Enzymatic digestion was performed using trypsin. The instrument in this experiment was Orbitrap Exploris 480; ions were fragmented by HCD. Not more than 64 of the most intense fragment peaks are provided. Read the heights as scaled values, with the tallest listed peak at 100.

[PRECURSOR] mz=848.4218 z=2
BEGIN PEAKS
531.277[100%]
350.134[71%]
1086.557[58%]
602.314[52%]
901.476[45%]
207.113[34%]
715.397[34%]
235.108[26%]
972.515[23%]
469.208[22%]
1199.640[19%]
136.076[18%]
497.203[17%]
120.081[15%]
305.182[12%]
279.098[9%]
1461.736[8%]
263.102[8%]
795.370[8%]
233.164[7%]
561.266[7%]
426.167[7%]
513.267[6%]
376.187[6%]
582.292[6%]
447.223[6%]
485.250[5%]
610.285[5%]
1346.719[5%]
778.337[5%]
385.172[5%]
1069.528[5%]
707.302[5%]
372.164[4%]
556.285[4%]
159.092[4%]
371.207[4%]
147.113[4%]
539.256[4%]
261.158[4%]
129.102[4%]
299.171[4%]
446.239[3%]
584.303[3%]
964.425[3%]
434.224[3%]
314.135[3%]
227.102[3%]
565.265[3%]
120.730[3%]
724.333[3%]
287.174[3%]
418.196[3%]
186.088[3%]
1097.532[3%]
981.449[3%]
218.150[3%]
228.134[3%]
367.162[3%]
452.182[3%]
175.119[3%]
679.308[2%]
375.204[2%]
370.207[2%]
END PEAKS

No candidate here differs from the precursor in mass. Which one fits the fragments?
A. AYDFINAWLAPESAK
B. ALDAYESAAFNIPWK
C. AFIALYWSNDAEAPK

Option: A; peptide: AYDFINAWLAPESAK. Matches among the b and y ions: 20 for A, 1 for B and 1 for C.

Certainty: near certain
Matched peaks:
y1	147.113
y2	218.150
y3	305.182
y4	434.224
y5	531.277
y6	602.314
y7	715.397
y8	901.476
y9	972.515
y10	1086.557
y11	1199.640
y12	1346.719
y13	1461.736
b2	235.108
b3	350.134
b4	497.203
b5	610.285
b6	724.333
b7	795.370
b8	981.449
y1-H2O	129.102
y3-H2O	287.174
y5-H2O	513.267
y6-H2O	584.303
y10-NH3	1069.528
b6-NH3	707.302
b7-NH3	778.337
b8-NH3	964.425
a2	207.113
a4	469.208
a5	582.292
internal-NA	186.088
internal-PE	227.102
internal-IN	228.134
internal-FI-CO	233.164
internal-FI	261.158
internal-DF	263.102
internal-YD	279.098
internal-INA	299.171
internal-PES	314.135
internal-AWL	371.207
internal-NAW	372.164
internal-FIN	375.204
internal-DFI	376.187
internal-APES	385.172
internal-YDF	426.167
internal-FINA	446.239
internal-INAW	485.250
immonium F	120.081
immonium Y	136.076
immonium W	159.092